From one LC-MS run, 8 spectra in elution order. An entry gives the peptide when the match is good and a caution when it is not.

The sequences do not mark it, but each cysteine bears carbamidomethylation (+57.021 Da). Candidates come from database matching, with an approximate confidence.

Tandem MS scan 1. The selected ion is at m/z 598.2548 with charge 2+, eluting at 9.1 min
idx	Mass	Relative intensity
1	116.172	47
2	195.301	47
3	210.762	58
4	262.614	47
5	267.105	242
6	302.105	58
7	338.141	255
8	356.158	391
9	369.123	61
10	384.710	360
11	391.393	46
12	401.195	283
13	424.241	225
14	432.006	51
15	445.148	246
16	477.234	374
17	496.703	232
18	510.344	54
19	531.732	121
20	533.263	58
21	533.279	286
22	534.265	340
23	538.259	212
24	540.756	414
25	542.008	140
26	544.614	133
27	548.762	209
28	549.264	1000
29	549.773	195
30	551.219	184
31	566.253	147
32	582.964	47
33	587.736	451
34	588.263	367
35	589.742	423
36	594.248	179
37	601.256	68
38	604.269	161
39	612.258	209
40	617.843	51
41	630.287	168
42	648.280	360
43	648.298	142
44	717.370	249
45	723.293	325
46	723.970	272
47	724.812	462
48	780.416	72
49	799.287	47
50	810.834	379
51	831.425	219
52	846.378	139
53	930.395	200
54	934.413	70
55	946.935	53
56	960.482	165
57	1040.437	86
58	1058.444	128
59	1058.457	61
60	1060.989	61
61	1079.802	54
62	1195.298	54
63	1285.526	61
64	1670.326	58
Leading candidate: HEAISSQES(ph)K
Certainty: 0.80
Next best: HEAISS(ph)QESK - 0.05
Too few site-determining ions to place the modification firmly.
Protein match: Leucine-rich repeat-containing protein 42 (LRRC42, Q9Y546)
Location: 380-389
Observed mass: 1194.495 Da
Assigned peaks, assuming the first:
m/z 1058.444: y(9)
m/z 267.105: b(2)
m/z 338.141: b(3)
m/z 538.259: b(5)
m/z 831.425: y(8)-H3PO4
m/z 960.482: y(9)-H3PO4
m/z 1040.437: y(9)-H2O
m/z 549.264: p-H3PO4(2+)
m/z 589.742: p-NH3(2+)

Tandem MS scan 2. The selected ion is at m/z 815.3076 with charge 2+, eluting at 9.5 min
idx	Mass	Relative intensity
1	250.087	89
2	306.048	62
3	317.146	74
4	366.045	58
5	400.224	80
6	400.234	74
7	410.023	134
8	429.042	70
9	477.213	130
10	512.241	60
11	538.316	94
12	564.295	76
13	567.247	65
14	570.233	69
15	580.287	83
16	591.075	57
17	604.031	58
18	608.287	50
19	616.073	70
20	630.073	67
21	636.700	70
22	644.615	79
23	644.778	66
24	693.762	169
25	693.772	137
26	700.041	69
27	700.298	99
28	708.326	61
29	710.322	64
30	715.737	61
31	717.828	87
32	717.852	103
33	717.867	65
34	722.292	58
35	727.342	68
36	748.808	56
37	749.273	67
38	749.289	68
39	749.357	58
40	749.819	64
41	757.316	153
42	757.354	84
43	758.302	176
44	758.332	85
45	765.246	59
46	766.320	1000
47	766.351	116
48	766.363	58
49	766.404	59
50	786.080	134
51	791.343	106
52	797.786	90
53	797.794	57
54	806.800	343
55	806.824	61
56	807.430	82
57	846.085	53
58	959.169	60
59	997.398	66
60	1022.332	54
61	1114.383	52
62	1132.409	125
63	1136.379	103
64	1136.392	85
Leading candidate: DQHLNNSS(ph)SS(ph)PQR
Certainty: 0.30
Next best: DQHLNNS(ph)SSS(ph)PQR - 0.25; DQHLNNSSS(ph)S(ph)PQR - 0.20
Too few site-determining ions to place the modification firmly.
Observed mass: 1628.601 Da
Assigned peaks, assuming the first:
m/z 400.234: y(3)
m/z 1022.332: y(8)
m/z 1136.379: y(9)
m/z 693.762: y(11)(2+)
m/z 608.287: b(5)
m/z 644.778: y(11)-H3PO4(2+)
m/z 749.273: y(12)-NH3(2+)
m/z 477.213: b(4)-NH3
m/z 791.343: b(7)-H2O
m/z 1132.409: b(10)-H3PO4
m/z 580.287: a(5)
m/z 766.320: p-H3PO4(2+)
m/z 806.800: p-NH3(2+)

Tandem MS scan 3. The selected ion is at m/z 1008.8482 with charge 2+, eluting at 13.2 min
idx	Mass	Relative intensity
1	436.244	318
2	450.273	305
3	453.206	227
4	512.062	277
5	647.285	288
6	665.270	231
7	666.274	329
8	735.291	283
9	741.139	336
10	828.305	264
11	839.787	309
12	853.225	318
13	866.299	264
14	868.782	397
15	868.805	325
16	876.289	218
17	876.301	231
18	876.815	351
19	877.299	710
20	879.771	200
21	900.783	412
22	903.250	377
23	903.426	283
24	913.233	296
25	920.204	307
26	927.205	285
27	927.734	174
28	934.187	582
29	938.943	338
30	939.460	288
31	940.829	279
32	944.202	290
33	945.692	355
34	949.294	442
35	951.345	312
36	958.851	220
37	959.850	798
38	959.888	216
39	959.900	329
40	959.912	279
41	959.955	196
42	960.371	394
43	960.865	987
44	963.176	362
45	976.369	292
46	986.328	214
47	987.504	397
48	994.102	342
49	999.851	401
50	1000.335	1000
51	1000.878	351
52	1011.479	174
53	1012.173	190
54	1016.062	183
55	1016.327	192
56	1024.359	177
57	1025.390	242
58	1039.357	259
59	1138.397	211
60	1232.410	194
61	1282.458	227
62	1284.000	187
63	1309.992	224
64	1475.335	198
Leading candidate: HSLDS(ph)DEEEDDDDGGSSK
Certainty: 0.55
Next best: HS(ph)LDSDEEEDDDDGGSSK - 0.05
Too few site-determining ions to place the modification firmly.
Observed mass: 2015.682 Da
Assigned peaks, assuming the first:
m/z 665.270: y(7)
m/z 1024.359: y(10)
m/z 1282.458: y(12)
m/z 453.206: b(4)
m/z 959.850: p-H3PO4(2+)
m/z 999.851: p-H2O(2+)
m/z 1000.335: p-NH3(2+)

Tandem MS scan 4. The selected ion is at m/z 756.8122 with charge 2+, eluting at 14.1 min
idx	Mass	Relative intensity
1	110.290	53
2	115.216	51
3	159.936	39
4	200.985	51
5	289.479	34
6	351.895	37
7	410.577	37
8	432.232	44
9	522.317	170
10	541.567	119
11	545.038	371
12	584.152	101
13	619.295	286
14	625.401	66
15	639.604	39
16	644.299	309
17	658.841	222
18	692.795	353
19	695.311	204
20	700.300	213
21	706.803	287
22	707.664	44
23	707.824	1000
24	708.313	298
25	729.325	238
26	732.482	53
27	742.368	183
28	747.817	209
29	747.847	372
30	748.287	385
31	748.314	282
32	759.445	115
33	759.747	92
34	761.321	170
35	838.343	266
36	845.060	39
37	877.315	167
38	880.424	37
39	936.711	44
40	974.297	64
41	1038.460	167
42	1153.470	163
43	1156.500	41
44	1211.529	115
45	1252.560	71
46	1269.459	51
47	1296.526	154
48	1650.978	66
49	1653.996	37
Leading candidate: KGNS(ph)PNS(ph)EPPTPK
Certainty: 0.45
Next best: KGNS(ph)PNSEPPT(ph)PK - 0.15
Too few site-determining ions to place the modification firmly.
Observed mass: 1511.610 Da
Assigned peaks, assuming the first:
m/z 974.297: b(8)
m/z 1269.459: b(11)
m/z 707.824: p-H3PO4(2+)
m/z 747.817: p-H2O(2+)
m/z 748.287: p-NH3(2+)
m/z 748.314: p-H2O(2+) isotope

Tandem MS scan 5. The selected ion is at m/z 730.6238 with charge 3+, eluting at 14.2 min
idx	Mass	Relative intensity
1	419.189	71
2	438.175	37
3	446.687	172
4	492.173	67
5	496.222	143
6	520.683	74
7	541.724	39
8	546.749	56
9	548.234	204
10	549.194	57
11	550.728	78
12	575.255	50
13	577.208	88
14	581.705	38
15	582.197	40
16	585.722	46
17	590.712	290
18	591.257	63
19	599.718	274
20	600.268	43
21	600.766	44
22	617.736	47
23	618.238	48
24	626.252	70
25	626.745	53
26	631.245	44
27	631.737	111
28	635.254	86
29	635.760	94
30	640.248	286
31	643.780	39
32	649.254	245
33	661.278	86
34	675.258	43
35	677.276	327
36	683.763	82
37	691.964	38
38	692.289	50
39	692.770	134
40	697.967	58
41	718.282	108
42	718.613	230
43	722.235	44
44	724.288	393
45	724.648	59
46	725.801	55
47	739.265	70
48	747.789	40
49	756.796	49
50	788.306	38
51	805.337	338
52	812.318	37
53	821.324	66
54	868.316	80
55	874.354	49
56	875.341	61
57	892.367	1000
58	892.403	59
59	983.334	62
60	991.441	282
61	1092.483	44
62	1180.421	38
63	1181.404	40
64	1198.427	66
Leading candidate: unknown
Observed mass: 2188.850 Da

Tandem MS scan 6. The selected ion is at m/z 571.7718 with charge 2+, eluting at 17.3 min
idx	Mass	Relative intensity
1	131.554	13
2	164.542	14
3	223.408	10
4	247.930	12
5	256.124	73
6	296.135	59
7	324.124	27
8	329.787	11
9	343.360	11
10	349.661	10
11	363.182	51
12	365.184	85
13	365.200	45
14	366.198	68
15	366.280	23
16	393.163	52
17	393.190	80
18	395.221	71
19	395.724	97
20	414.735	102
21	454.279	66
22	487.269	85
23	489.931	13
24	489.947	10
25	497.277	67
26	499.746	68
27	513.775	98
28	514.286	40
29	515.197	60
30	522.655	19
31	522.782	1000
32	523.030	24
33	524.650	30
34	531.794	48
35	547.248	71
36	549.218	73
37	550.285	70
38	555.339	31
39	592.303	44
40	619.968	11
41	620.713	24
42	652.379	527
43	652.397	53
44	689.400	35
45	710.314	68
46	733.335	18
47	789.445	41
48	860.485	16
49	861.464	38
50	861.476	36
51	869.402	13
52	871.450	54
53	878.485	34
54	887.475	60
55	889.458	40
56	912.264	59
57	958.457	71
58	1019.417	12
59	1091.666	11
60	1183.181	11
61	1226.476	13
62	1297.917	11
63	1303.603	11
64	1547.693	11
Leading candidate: SPAHPTPLS(ph)R
Certainty: 0.55
Next best: SPAHPT(ph)PLSR - 0.30
Too few site-determining ions to place the modification firmly.
Protein match: Metal transporter CNNM4 (CNNM4, Q6P4Q7)
Location: 652-661
Observed mass: 1141.529 Da
Assigned peaks, assuming the first:
m/z 958.457: y(8)
m/z 256.124: b(3)
m/z 393.190: b(4)
m/z 454.279: y(4)-H3PO4
m/z 652.379: y(6)-H3PO4
m/z 733.335: y(6)-NH3
m/z 789.445: y(7)-H3PO4
m/z 869.402: y(7)-H2O
m/z 395.221: y(7)-H3PO4(2+)
m/z 860.485: y(8)-H3PO4
m/z 522.782: p-H3PO4(2+)

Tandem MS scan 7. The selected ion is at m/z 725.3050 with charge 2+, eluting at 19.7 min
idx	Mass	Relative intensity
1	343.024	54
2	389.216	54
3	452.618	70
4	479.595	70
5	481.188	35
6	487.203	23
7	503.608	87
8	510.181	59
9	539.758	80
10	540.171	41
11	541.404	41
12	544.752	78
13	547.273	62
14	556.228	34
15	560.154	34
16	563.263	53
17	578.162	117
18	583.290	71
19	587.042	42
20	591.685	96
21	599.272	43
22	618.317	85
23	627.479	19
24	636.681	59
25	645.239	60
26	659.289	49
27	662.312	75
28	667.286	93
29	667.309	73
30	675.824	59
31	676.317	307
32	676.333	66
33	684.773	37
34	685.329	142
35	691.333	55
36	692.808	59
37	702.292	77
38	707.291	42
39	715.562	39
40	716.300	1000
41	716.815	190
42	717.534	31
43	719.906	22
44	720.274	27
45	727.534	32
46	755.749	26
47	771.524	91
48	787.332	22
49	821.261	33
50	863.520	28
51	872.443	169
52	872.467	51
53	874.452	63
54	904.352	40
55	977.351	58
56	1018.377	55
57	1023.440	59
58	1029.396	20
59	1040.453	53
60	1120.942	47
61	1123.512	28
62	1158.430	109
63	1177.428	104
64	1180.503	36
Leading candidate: EGSHS(ph)PLDSADVR
Certainty: 0.80
Next best: EGS(ph)HSPLDSADVR - 0.15
Too few site-determining ions to place the modification firmly.
Protein match: G-protein-signaling modulator 1 (GPSM1, Q86YR5)
Location: 467-479
Observed mass: 1448.595 Da
Assigned peaks, assuming the first:
m/z 389.216: y(3)
m/z 662.312: y(6)
m/z 872.443: y(8)
m/z 578.162: b(5)
m/z 583.290: y(11)-H3PO4(2+)
m/z 560.154: b(5)-H2O
m/z 1158.430: b(11)-H2O
m/z 676.317: p-H3PO4(2+)
m/z 716.300: p-H2O(2+)
m/z 599.272: internal PLDSAD

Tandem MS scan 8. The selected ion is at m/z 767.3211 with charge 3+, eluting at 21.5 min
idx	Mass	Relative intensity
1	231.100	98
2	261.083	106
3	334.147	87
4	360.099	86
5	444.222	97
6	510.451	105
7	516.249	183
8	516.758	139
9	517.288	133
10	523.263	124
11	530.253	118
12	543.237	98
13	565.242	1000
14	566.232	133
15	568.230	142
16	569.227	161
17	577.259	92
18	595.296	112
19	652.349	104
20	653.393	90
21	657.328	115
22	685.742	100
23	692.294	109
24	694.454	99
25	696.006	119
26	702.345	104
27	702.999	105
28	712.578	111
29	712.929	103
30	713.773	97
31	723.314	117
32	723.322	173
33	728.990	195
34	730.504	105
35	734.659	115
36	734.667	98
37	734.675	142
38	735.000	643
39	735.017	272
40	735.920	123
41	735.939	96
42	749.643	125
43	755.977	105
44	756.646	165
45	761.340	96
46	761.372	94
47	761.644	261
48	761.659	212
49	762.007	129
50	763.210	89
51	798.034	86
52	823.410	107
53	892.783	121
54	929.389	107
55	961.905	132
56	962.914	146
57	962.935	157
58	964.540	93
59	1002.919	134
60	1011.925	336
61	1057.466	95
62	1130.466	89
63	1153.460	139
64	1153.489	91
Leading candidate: YNTEGRVS(ph)PSPSQES(ph)LSSSK
Certainty: 0.20
Next best: YNTEGRVS(ph)PSPS(ph)QESLSSSK - 0.10; YNTEGRVS(ph)PSPSQESLS(ph)SSK - 0.05; YNTEGRVS(ph)PSPSQESLSS(ph)SK - 0.05
Too few site-determining ions to place the modification firmly.
Observed mass: 2298.941 Da
Assigned peaks, assuming the first:
m/z 565.242: y(10)(2+)
m/z 1011.925: y(18)(2+)
m/z 516.249: y(10)-H3PO4(2+)
m/z 962.935: y(18)-H3PO4(2+)
m/z 1002.919: y(18)-H2O(2+)
m/z 261.083: b(2)-NH3
m/z 1153.460: b(10)-H2O
m/z 734.659: p-H3PO4(3+)
m/z 761.644: p-NH3(3+)
m/z 444.222: internal TEGR

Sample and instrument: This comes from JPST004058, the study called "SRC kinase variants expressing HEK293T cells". This sample is of Homo sapiens origin. Recorded for this sample: strain: HEK293T; material: cell lysate; extract: TiO2 phosphopeptide enrichment; genotype: GFP only (control). The digestion used trypsin.